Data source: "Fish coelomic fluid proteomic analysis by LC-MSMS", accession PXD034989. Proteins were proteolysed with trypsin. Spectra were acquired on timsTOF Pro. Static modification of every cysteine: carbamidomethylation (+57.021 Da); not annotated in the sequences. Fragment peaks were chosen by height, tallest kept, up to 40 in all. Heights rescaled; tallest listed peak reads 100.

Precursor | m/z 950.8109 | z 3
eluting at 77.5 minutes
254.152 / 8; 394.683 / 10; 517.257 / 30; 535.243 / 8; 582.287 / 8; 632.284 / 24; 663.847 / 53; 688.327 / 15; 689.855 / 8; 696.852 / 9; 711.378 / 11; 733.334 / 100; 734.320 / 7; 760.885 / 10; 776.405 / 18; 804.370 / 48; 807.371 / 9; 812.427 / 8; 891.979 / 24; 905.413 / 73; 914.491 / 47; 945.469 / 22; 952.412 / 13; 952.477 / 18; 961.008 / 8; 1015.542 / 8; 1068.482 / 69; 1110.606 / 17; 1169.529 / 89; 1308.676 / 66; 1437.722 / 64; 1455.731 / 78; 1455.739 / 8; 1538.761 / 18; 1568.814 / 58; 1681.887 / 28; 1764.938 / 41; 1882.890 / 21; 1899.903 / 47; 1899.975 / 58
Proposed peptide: IIFKPEDAPVDTELITYTATDPDTGK (prob. 0.90)
Elemental formula: C128H200N28O45
Calculated monoisotopic mass: 2849.4222 Da
Error: -4.0 ppm
Intensity explained: 68%
Bonds covered: 12 of 25
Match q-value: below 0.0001
Order taken from the database: I1-A8, P9-V10, D11-T12, P22-K26
Marked peaks:
  517.26 y5
  632.28 y6
  663.85 b12^2
  733.33 y7
  776.41 b14-NH3^2
  804.37 y8
  891.98 b16^2
  905.41 y9
  914.49 b8
  1068.48 y10
  1110.61 b10
  1169.53 y11
  1308.68 b12-H2O
  1437.72 b13-H2O
  1455.74 b13
  1568.81 b14
  1681.89 b15
  1764.94 b16-H2O